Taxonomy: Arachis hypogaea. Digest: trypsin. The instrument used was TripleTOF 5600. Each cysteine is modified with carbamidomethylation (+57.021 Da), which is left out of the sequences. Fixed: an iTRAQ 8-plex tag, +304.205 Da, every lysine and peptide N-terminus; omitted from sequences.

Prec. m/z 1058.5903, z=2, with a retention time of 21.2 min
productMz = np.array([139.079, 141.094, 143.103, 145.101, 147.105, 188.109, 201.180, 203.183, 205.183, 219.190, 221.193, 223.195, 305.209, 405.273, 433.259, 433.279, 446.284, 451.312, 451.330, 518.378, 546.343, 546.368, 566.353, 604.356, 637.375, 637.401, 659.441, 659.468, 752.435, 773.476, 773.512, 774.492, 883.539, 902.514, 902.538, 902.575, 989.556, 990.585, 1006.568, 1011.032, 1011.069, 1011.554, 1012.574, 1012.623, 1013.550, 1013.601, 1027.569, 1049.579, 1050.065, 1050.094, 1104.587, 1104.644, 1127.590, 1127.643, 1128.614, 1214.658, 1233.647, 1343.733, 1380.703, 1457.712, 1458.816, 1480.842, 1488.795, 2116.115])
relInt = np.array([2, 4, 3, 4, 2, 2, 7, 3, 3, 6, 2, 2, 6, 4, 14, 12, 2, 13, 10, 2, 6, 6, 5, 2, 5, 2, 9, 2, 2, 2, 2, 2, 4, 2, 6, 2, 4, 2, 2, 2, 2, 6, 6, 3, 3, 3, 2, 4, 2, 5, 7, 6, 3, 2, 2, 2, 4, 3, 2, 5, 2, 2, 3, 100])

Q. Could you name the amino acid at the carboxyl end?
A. Lysine, i.e. K.

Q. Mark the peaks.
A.
451.312 → y1 +K
566.353 → y2 +D
637.375 → y3 +A
1012.574 → y6 +EFV
1127.590 → y7 +N(deam)
1457.712 → y10 +NES
433.279 → b1 +Q
659.441 → b3 +LL
773.476 → b4 +N
902.514 → b5 +E
989.556 → b6 +S
1104.587 → b7 +N(deam)
1233.647 → b8 +E
1380.703 → b9 +F
405.273 → a1
1049.579 → precursor-H2O²⁺
1050.065 → precursor-NH3²⁺

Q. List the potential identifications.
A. QLLNESN(deam)EFVADK, 99%

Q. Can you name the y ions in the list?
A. y1, y2, y3, y6, y7 and y10.

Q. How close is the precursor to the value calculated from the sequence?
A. The theoretical m/z is 1058.5727, which gives an error of +16.6 ppm.

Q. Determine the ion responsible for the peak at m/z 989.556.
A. m/z 989.556, ion b6, the first 6 residues (QLLNES), charge 1+.